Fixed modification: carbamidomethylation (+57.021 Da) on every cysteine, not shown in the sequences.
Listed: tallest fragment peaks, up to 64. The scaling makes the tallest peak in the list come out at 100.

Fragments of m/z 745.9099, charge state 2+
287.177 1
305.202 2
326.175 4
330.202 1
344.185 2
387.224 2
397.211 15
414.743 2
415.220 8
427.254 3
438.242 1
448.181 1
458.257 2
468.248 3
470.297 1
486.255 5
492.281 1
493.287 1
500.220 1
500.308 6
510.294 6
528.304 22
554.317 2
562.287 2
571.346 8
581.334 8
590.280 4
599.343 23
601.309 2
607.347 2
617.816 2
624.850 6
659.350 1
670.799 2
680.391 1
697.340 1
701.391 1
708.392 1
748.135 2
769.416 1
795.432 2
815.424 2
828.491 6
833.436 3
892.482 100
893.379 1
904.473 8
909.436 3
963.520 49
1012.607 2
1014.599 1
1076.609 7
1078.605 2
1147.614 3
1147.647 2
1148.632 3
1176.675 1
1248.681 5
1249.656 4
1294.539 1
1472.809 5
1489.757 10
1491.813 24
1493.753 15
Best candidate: EITALAPSTM(ox)K(lac)IK
Match probability: 0.80
Alternatives: EITALAPSTM(ox)KIK(lac) [0.05]
Neutral mass: 1489.805 Da
Ion assignments under the best match: {"y4": 607.347, "y5": 708.392, "y6": 795.432, "y7": 892.482, "y8": 963.520, "y9": 1076.609, "y10": 1147.647, "y11": 1248.681, "y11(2+)": 624.850, "b3": 344.185, "b4": 415.220, "b5": 528.304, "b6": 599.343, "y9-64": 1012.607, "b3-18": 326.175, "b4-18": 397.211, "b5-18": 510.294, "b6-18": 581.334, "a4": 387.224, "a5": 500.308, "a6": 571.346}

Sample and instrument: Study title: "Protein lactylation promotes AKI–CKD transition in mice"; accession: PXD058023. The origin of the sample is Mus musculus. The sample: material: kidney. The digesting enzyme was trypsin. The data come from timsTOF Pro. The software merged each recognised isotope cluster into one peak at charge 1.